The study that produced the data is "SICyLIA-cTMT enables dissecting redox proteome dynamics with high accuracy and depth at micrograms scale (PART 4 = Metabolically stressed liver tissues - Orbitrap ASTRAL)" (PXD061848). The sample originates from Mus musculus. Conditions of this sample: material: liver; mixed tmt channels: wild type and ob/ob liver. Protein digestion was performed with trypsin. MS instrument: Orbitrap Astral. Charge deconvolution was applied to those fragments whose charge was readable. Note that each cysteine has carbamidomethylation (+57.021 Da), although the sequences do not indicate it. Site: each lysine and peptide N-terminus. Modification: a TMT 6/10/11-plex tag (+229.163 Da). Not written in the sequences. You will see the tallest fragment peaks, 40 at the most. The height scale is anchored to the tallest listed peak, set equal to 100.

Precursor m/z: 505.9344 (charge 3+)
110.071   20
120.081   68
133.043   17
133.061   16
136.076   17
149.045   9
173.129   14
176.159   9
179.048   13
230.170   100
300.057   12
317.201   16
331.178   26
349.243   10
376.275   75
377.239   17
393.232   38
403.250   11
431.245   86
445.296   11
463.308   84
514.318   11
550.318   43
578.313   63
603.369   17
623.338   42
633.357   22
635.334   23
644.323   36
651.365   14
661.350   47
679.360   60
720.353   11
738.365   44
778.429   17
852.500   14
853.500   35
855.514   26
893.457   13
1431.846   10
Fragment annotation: 120.081 imm. F, 133.043 imm. C(cam), 230.170 cleaved tag, 317.201 b1, 376.275 y1, 403.250 a2, 431.245 b2, 445.296 y2-H2O, 463.308 y2, 550.318 a3, 578.313 b3, 623.338 y3, 651.365 a4, 661.350 b4-H2O, 679.360 b4, 720.353 y4-H2O, 738.365 y4, 778.429 b5, 893.457 b6
Proposed peptide: SNFTVDCSK
P(correct): 0.75
Runners-up: NSFTVDCSK, 0.20
Another sequence also explains some of the peaks.
Precursor neutral mass: 1514.781 Da